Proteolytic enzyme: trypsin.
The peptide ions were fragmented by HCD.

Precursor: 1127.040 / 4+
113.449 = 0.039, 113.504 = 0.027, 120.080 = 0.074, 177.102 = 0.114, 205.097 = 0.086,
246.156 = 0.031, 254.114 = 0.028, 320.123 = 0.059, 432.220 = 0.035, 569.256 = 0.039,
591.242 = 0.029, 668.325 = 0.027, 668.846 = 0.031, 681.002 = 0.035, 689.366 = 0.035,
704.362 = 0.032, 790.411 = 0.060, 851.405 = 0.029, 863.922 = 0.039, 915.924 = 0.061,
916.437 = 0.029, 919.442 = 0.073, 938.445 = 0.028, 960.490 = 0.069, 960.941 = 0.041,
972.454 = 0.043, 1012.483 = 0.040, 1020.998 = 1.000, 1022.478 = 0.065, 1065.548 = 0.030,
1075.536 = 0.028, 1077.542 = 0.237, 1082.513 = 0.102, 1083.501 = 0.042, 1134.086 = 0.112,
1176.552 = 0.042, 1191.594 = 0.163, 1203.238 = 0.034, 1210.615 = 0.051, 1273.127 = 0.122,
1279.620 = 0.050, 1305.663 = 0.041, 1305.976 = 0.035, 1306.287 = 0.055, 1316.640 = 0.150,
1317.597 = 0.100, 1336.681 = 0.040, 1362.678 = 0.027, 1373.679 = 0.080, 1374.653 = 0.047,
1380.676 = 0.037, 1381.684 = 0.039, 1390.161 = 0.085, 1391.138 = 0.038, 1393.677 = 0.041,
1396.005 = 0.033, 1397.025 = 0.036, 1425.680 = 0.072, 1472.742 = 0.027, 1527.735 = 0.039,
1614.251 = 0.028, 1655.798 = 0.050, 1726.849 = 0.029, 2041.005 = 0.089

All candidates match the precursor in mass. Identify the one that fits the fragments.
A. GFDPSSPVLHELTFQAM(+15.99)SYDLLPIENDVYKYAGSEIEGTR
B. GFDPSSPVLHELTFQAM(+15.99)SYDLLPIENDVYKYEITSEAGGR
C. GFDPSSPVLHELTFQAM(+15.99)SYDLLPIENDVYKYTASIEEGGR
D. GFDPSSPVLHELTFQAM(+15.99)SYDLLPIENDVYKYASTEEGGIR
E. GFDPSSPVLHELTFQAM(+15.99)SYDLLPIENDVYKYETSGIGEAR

Answer: E, GFDPSSPVLHELTFQAM(+15.99)SYDLLPIENDVYKYETSGIGEAR. Per candidate, the matched b and y ions number 31 for A, 31 for B, 30 for C, 30 for D and 34 for E.

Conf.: confident, 99%
Fragment ions:
246.156 → y2+
432.220 → y4+
689.366 → y7+
790.411 → y8+
919.442 → y9+
1082.513 → y10+
1210.615 → y11+
1373.679 → y12+
1472.742 → y13+
851.405 → y15++
915.924 → y16++
972.454 → y17++
2041.005 → y18+
1020.998 → y18++
681.002 → y18+++
1077.542 → y19++
1134.086 → y20++
1191.594 → y21++
1273.127 → y22++
1316.640 → y23++
1390.161 → y24++
1425.680 → y25++
1305.663 → y34+++
1396.005 → y37+++
205.097 → b2+
320.123 → b3+
591.242 → b6+
1279.620 → b12+
1380.676 → b13+
1527.735 → b14+
1655.798 → b15+
1726.849 → b16+
863.922 → b16++
1176.552 → b21++
1012.483 → y18-NH3++
1362.678 → b13-H2O+
1393.677 → b25-H2O++
177.102 → a2+
569.256 → PIEND internal
668.325 → PIENDV internal
120.080 → imm(F)
1381.684 → b13+ isotope